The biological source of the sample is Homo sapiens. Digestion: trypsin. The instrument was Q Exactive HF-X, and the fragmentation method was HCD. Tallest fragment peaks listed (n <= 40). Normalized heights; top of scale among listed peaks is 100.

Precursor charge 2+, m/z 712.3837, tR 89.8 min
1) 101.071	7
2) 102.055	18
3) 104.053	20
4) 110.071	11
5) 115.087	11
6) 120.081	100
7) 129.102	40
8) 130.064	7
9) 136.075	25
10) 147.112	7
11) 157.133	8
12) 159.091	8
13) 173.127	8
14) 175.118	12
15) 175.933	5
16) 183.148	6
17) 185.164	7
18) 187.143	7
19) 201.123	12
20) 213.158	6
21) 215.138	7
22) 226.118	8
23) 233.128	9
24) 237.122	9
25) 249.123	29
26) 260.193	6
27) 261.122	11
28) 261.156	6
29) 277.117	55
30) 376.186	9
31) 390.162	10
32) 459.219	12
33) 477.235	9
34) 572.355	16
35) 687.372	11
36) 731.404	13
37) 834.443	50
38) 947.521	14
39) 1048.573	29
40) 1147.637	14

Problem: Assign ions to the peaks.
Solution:
| m/z | ion |
|---|---|
| 175.12 | y1 |
| 572.36 | y6 |
| 687.37 | y7 |
| 834.44 | y8 |
| 947.52 | y9 |
| 1048.57 | y10 |
| 1147.64 | y11 |
| 277.12 | b2 |
| 376.19 | b3 |
| 477.24 | b4 |
| 459.22 | b4-H2O |
| 249.12 | a2 |
| 173.13 | internal VT-CO |
| 187.14 | internal TI-CO |
| 201.12 | internal VT |
| 215.14 | internal TI |
| 261.16 | internal IF |
| 102.06 | imm. E |
| 120.08 | imm. F |

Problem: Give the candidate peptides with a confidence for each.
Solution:
* FEVTIFDLGGGIR	99%

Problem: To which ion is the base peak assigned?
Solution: Assignment for m/z 120.081: imm. F, i.e. the immonium ion of phenylalanine.

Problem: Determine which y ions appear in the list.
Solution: y1, y6, y7, y8, y9, y10 and y11.